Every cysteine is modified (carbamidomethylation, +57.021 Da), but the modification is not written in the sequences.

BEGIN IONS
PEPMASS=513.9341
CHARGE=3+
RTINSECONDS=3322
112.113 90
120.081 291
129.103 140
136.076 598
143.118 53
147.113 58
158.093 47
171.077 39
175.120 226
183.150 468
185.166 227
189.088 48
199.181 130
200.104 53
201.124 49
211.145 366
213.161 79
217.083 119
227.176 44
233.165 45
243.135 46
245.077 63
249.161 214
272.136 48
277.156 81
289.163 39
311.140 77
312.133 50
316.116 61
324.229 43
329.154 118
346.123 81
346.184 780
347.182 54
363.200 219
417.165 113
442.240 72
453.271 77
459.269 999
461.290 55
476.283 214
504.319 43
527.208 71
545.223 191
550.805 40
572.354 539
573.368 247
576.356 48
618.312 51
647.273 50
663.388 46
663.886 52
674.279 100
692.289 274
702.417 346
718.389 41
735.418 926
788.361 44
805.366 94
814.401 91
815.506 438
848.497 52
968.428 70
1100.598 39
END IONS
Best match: TDEAQFIYILGNR 0.99
Mods: none; Elemental formula: C69H106N18O22; Mass error: +4.9 ppm; Matched intensity: 61%; Backbone bonds with an ion: 11 of 12; Organism: Homo sapiens; Observed mass: 1538.780 Da; Order not shown by the fragments: T1-D2
Peak assignments:
459.27  y4
735.42  y6
346.18  y3
136.08  imm(Y)
572.35  y5
120.08  imm(F)
692.29  b6
175.12  y1
249.16  IY-CO internal
545.22  b5
199.18  IL-CO internal
217.08  b2
329.15  y3-NH3
417.17  b4
674.28  b6-H2O
346.12  b3
277.16  IY internal
442.24  y4-NH3
527.21  b5-H2O
245.08  DE internal
316.12  DEA internal
200.10  AQ internal
848.50  y7
272.14  y2-NH3
189.09  a2
158.09  y1-NH3
227.18  IL internal
718.39  y6-NH3
289.16  y2

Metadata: Sampled organism(s): Homo sapiens. Note that fragmentation was by HCD.